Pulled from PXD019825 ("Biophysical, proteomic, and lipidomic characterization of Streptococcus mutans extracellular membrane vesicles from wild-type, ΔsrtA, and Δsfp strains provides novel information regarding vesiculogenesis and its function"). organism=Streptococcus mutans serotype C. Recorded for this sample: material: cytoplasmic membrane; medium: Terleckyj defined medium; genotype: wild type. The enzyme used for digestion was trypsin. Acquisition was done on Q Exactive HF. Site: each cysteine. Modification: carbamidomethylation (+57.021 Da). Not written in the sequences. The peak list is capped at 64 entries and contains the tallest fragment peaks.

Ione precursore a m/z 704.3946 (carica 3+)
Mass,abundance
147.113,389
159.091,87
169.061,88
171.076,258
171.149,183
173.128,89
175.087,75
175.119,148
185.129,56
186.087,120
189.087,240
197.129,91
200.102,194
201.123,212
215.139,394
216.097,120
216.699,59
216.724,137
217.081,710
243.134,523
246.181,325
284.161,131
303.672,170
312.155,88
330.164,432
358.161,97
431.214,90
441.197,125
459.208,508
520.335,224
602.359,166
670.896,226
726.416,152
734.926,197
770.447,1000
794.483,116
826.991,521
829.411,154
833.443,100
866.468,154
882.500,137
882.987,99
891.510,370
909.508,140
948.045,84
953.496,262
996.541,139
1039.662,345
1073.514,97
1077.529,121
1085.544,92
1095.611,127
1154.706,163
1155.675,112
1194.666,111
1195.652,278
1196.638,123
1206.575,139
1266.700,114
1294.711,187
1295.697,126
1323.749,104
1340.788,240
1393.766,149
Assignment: TDIEIAQSVDLRPITNVVK
Certainty: 0.99
Modified residues: none
Elemental formula: C92H159N25O31
Calculated mass: 2110.1634 Da
Precursor mass error: -0.7 ppm
Backbone bonds with an ion: 10 of 18
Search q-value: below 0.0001
Protein: Formate--tetrahydrofolate ligase (fhs, Q59925)
Location: 3-21
Taxon: Streptococcus mutans
Observed mass: 2110.162 Da
Identified fragments: 147.113 y1, 173.128 y3^2, 185.129 internal-IA, 189.087 a2, 197.129 internal-IT-H2O, 200.102 internal-AQ, 215.139 internal-IT, 216.097 internal-QS, 217.081 b2, 243.134 internal-IE, 246.181 y2, 312.155 b3-H2O, 330.164 b3, 358.161 internal-DIE, 431.214 a4, 441.197 b4-H2O, 459.208 b4, 520.335 y9^2, 670.896 y12^2, 726.416 y13-NH3^2, 734.926 y13^2, 770.447 y14^2, 826.991 y15^2, 882.500 y16-H2O^2, 882.987 y16-NH3^2, 891.510 y16^2, 948.045 y17^2, 1039.662 y9, 1323.749 y12-NH3, 1340.788 y12